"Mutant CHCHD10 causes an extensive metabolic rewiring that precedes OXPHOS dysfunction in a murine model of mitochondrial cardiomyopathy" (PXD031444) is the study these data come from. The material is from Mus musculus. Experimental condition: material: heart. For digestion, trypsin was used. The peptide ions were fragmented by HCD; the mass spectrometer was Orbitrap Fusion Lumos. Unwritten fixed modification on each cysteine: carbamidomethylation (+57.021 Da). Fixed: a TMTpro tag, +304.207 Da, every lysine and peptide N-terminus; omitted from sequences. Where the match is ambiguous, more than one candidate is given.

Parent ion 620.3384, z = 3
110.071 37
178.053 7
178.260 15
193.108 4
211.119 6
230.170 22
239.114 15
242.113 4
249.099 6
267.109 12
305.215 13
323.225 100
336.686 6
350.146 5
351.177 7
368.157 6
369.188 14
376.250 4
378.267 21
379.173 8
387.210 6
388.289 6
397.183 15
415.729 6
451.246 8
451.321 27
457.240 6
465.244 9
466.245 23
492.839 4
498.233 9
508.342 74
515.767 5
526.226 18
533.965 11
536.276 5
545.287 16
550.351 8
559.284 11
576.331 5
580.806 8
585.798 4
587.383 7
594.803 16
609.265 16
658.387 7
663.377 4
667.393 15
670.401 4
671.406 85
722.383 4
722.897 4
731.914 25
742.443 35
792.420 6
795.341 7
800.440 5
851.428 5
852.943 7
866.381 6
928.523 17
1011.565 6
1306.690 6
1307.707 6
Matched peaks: 451.321 (y1), 508.342 (y2), 671.406 (y3), 742.443 (y4), 928.523 (y5), 376.250 (b1), 466.245 (b6(2+)), 559.284 (b7(2+)), 594.803 (b8(2+)), 1011.565 (y6-H2O), 457.240 (b6-H2O(2+)), 585.798 (b8-H2O(2+)), 350.146 (internal THE-H2O), 368.157 (internal THE), 110.071 (Imm-H), 305.215 (whole tag)
First choice: ASTHETWAYGK
Match confidence: confident
Modifications: only the fixed ones | Formula: C72[13C]14H129N17[15N]4O24 | Error: +3.4 ppm | Share of listed intensity explained: 41% | Cleavages seen: 6 of 10 | Protein: Alpha-actinin-2 (Actn2, Q9JI91) | Organism: Mus musculus | Residues the ladder does not order: S2-T6